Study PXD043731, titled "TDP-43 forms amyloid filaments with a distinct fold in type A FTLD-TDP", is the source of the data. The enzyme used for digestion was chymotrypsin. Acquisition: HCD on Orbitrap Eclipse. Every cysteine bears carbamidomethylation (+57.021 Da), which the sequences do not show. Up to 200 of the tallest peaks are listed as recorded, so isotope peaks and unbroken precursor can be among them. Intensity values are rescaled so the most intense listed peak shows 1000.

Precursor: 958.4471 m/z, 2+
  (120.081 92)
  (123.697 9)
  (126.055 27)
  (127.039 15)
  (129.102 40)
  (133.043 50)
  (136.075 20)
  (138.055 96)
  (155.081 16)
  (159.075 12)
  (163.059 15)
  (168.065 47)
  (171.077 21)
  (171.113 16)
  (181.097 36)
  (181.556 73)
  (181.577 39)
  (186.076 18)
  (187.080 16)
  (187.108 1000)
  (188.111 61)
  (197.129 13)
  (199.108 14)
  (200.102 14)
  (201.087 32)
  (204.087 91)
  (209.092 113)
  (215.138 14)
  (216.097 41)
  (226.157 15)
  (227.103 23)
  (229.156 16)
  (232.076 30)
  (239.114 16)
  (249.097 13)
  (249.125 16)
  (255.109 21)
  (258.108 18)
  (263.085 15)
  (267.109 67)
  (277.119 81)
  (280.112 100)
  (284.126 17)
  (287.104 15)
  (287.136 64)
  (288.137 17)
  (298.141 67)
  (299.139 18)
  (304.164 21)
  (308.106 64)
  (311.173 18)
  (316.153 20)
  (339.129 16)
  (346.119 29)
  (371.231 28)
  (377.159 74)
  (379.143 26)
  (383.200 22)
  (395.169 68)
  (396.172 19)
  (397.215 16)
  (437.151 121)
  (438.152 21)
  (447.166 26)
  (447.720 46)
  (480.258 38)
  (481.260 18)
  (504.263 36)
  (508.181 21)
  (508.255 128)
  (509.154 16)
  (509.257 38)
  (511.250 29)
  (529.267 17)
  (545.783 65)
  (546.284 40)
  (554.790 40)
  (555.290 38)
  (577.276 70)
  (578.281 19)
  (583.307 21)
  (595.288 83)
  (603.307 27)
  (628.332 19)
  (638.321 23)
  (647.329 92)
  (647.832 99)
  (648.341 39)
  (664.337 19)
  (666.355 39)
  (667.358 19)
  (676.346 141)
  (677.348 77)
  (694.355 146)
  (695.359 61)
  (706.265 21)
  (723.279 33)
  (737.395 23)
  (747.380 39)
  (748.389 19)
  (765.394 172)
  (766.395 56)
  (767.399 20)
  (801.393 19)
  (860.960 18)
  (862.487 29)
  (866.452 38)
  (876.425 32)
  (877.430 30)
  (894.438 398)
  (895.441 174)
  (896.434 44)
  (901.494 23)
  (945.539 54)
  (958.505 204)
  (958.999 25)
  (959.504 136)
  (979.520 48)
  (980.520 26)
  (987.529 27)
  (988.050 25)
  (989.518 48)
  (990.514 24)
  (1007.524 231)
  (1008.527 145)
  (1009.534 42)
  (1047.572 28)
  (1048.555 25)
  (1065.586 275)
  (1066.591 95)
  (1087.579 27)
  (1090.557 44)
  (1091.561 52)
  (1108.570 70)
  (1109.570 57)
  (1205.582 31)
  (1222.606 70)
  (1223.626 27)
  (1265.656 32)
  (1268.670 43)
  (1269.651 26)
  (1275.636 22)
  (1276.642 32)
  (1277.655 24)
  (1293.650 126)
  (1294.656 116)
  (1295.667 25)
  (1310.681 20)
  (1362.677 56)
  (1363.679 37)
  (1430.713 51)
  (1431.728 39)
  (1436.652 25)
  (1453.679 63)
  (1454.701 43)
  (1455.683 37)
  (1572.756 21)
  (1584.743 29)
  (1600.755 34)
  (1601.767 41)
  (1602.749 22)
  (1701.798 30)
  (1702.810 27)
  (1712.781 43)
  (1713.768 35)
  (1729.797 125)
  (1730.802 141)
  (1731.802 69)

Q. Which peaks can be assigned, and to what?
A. 187.11 = y_2 | 894.44 = b_8 | 1007.52 = b_9 | 895.44 = b_8 isotope | 765.39 = b_7 | 694.36 = b_6 | 1008.53 = b_9 isotope | 676.35 = b_6-H2O | 1730.80 = b_15 isotope | 508.26 = b_4 | 1293.65 = b_12 | 1729.80 = b_15 | 437.15 = internal-CFE | 1294.66 = b_12 isotope | 209.09 = internal-EP-H2O | 280.11 = internal-CF-CO | 647.83 = b_12^2+ isotope | 120.08 = immonium F | 647.33 = b_12^2+ | 595.29 = b_5 | 277.12 = internal-FE | 677.35 = b_6-H2O isotope | 377.16 = b_3-H2O | 1108.57 = b_10 | 577.28 = b_5-H2O | 1222.61 = b_11 | 1731.80 = b_15 2nd isotope | 395.17 = b_3 | 267.11 = b_2 | 298.14 = y_3-H2O | 545.78 = b_10-H2O^2+ | 287.14 = internal-TNA | 308.11 = internal-CF | 1453.68 = b_13 | 188.11 = y_2 isotope | 695.36 = b_6 isotope | 1109.57 = b_10 isotope | 766.40 = b_7 isotope | 1091.56 = b_10-H2O isotope | 133.04 = immonium C(cam) | 989.52 = b_9-H2O | 979.52 = a_9 | 447.72 = b_8^2+ | 1090.56 = b_10-H2O | 1712.78 = b_15-NH3 | 1009.53 = b_9 2nd isotope | 216.10 = internal-TN | 1601.77 = b_14 isotope | 546.28 = b_10-H2O^2+ isotope | 554.79 = b_10^2+ | 747.38 = b_7-H2O | 555.29 = b_10^2+ isotope | 480.26 = a_4 | 509.26 = b_4 isotope | 504.26 = b_9^2+ | 1600.76 = b_14 | 1276.64 = b_12-H2O isotope | 1265.66 = a_12 | 201.09 = internal-AE | 876.43 = b_8-H2O | 1205.58 = b_11-NH3 | 877.43 = b_8-H2O isotope | 232.08 = internal-AC | 1701.80 = a_15 | 346.12 = internal-NAC | 371.23 = internal-LSVA | 1702.81 = a_15 isotope | 447.17 = internal-TNAC | 379.14 = internal-ACF | 980.52 = a_9 isotope | 1295.67 = b_12 2nd isotope | 1436.65 = b_13-NH3 | 1277.66 = b_12-H2O 2nd isotope | 990.51 = b_9-H2O isotope | 227.10 = internal-EP | 638.32 = b_12-H2O^2+ | 737.40 = a_7 | 1275.64 = b_12-H2O | 438.15 = internal-CFE isotope | 1572.76 = a_14 | 316.15 = y_3 | 767.40 = b_7 2nd isotope | 578.28 = b_5-H2O isotope | 748.39 = b_7-H2O isotope | 396.17 = b_3 isotope | 481.26 = a_4 isotope | 258.11 = internal-EQ | 288.14 = internal-TNA isotope | 249.13 = internal-FE-CO | 171.11 = internal-VA | 239.11 = a_2 | 199.11 = internal-EP-CO | 249.10 = b_2-H2O

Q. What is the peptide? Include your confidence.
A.
1) HEQLSVAEITNACFEPA	near certain

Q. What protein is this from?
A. Tubulin alpha-1A chain (TUBA1A, Q71U36), residues 283 to 299; it is shared, with other genes numbering 4.